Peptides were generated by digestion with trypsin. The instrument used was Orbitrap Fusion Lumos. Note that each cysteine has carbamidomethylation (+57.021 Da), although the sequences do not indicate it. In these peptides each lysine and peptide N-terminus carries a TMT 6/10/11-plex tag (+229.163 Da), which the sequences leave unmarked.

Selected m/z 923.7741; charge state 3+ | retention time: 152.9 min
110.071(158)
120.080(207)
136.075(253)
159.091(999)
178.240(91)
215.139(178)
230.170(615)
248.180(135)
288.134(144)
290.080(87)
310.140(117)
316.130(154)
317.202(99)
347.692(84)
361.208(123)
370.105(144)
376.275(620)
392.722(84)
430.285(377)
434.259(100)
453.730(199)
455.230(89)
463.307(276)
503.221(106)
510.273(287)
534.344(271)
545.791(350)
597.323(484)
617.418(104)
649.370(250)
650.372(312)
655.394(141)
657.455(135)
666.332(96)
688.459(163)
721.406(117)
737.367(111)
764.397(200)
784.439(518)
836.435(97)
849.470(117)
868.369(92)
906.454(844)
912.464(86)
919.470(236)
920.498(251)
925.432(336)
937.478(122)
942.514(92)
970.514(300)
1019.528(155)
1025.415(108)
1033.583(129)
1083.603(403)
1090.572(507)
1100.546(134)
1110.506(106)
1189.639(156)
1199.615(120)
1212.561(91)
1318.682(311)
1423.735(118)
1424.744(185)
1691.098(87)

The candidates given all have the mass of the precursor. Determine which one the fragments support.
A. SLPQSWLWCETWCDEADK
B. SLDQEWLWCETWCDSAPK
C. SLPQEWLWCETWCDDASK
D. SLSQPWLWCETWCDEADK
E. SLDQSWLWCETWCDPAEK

C; SLPQEWLWCETWCDDASK. How many b and y ions does each candidate match? 4 for A, 5 for B, 12 for C, 3 for D and 3 for E.

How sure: 99%
Ions assigned: imm(W) = 159.091 | cleaved tag = 230.170 | b1 = 317.202 | y1 = 376.275 | b2 = 430.285 | y2 = 463.307 | y3 = 534.344 | y4 = 649.370 | b4 = 655.394 | y5 = 764.397 | b5 = 784.439 | b6 = 970.514 | b7 = 1083.603 | y7 = 1110.506